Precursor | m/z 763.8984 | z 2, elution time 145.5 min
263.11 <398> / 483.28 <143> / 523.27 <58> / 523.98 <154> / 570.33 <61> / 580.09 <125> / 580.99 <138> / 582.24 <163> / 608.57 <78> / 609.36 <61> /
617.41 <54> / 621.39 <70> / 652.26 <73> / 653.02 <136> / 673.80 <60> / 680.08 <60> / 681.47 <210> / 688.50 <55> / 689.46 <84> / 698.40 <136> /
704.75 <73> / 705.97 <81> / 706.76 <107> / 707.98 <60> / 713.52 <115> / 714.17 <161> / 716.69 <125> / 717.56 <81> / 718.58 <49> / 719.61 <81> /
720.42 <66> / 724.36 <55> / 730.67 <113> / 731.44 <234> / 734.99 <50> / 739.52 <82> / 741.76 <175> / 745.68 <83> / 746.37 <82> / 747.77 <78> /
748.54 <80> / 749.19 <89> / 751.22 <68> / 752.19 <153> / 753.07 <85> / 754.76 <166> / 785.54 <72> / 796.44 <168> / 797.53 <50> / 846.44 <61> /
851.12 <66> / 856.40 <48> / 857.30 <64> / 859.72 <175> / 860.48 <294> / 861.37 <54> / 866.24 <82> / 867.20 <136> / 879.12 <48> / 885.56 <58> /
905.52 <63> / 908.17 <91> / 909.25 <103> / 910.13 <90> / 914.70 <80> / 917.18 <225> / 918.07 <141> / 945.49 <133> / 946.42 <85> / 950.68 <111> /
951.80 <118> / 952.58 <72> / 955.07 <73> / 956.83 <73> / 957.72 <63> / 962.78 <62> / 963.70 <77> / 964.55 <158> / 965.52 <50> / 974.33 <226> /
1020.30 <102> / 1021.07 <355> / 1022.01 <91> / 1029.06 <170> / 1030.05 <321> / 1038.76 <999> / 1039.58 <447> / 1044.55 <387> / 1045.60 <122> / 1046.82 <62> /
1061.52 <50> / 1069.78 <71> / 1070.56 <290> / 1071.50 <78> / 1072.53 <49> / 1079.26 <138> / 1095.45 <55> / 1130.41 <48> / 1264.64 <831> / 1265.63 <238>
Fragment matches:
| m/z | ion |
|---|---|
| 263.11 | y2+ +PF |
| 483.28 | y4+ +GY |
| 582.24 | y5+ +V |
| 681.47 | y6+ +V |
| 796.44 | y7+ +D |
| 731.44 | b6+ |
| 846.44 | b7+ +D |
| 945.49 | b8+ +V |
| 1044.55 | b9+ +V |
| 1264.64 | b11+ +GY |
| 754.76 | p-H2O++ |
| 797.53 | y7+ iso1 |
| 946.42 | b8+ iso1 |
| 1045.60 | b9+ iso1 |
| 1265.63 | b11+ iso1 |
Match: VVQQYLDVVGYPF
Reliability: firm, 99%
Mods: none; Calculated monoisotopic mass: 1525.7817 Da; Mass error: +0.4 ppm; Intensity explained: 25%; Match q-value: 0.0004; Protein's organism: Homo sapiens; Cleavage: one end was not made by the enzyme

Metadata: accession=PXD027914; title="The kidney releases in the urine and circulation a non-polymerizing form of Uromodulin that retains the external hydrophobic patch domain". Sample from Homo sapiens. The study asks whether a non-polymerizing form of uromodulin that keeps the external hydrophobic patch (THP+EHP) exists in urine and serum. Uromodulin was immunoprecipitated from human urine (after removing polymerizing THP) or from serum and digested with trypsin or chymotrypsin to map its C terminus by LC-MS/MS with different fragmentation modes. Sample conditions: method: Orbitrap Fusion Lumos, chymotrypsin digest, CID. Protease used: chymotrypsin. Precursors were fragmented using CID. Fragment tolerance: 0.5 m/z.